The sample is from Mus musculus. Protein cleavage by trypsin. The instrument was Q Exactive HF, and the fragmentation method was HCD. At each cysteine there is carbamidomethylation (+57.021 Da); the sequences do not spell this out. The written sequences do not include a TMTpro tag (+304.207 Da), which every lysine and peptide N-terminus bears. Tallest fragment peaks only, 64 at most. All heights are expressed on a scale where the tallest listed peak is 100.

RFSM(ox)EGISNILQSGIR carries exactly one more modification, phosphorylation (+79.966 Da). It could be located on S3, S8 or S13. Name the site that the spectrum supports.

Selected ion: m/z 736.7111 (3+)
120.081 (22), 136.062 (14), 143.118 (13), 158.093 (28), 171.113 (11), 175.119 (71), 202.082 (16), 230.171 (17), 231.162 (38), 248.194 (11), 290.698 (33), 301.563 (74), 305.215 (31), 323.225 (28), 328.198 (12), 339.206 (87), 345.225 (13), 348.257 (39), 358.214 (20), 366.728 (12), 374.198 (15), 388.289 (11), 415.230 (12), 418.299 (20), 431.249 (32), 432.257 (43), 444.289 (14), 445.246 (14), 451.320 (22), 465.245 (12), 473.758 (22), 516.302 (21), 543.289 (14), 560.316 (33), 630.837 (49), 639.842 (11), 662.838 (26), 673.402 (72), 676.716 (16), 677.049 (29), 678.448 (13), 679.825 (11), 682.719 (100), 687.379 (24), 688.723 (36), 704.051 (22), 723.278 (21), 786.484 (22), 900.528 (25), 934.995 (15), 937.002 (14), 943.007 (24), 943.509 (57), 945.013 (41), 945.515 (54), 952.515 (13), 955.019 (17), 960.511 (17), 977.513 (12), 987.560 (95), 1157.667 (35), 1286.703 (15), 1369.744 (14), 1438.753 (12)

S3 fits y9 at 987.560, y11 at 1157.667 and y12 at 1286.703; the alternative, S8, fails to. It is S3, and not S13, that fits y4 at 432.257, y6 at 673.402 and y9 at 987.560. The modification is placed on S3, which gives RFS(ph)M(ox)EGISNILQSGIR.

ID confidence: secure, 99%
Interpreted peaks:
120.081 → imm(F)
158.093 → y1-NH3
175.119 → y1
231.162 → b1++
305.215 → whole tag
328.198 → y3-NH3
339.206 → b3-H3PO4++
345.225 → y3
415.230 → y4-NH3
432.257 → y4
543.289 → y5-NH3
560.316 → y5
662.838 → b9-H3PO4++
673.402 → y6
704.051 → precursor-H3PO4+++
786.484 → y7
900.528 → y8
987.560 → y9
1157.667 → y11
1286.703 → y12
1369.744 → y13-CH4SO